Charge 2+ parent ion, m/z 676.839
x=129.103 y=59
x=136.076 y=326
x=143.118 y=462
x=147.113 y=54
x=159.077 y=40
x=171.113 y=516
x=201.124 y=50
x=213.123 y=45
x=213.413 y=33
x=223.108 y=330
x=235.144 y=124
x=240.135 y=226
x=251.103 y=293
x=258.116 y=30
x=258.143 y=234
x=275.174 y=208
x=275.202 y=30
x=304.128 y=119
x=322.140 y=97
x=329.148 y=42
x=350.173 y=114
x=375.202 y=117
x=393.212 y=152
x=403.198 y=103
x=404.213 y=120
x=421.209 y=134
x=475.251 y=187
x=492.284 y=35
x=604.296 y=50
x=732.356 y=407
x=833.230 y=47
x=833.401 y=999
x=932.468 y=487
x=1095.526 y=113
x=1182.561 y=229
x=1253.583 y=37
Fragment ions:
mz,ion
147.113,y1 +K
275.174,y3 +GA
404.213,y4 +E
475.251,y5 +A
604.296,y6 +E
732.356,y8 +GA
833.401,y9 +T
932.468,y10 +V
1095.526,y11 +Y
1182.561,y12 +S
171.113,b2 +VA
258.143,b3 +S
421.209,b4 +Y
129.103,y1-H2O
201.124,y2-NH3
240.135,b3-H2O
403.198,b4-H2O
143.118,a2
393.212,a4
159.077,internal AS
223.108,internal SY-CO
251.103,internal SY
304.128,internal ASY-H2O
322.140,internal ASY
329.148,internal GAEA
350.173,internal SYV
136.076,imm(Y)
What it could be:
1. VASYVTGAEAEGAK (99%)
Elemental formula: C58H93N15O22
Monoisotopic mass: 1351.6620 Da
Matched intensity: 93%
Cleavages seen: 10 of 13
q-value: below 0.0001
Neutral mass: 1351.663 Da
Order not fixed by the main ion series: V1-A2, G7-A8, G12-A13

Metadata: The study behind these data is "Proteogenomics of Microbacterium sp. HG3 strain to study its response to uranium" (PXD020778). This sample is of Microbacterium sp. origin. Digestion enzyme: trypsin. Instrument used: Q Exactive HF.